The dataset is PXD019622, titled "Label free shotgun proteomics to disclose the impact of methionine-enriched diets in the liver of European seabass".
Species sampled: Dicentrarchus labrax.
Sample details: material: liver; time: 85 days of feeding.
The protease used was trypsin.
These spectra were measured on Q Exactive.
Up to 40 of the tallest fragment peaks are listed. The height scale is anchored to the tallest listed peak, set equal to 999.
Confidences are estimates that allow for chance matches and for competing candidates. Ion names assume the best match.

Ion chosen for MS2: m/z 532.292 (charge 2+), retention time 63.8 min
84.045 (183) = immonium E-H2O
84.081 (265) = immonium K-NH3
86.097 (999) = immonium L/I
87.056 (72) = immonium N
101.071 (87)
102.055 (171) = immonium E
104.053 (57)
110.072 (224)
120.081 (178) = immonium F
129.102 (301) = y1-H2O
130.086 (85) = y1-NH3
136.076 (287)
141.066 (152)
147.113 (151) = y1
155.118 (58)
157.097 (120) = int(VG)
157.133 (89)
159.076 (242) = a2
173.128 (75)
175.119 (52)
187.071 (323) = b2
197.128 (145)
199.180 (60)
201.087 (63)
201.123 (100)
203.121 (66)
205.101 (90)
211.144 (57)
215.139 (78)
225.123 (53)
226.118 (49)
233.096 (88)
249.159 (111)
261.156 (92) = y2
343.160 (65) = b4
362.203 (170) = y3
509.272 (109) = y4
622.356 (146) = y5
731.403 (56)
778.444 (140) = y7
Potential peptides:
- GEVGVLFTNK	0.99
PTMs: none
Elemental formula: C48H78N12O15
Theoretical neutral mass: 1062.5710 Da
Matched intensity: 65%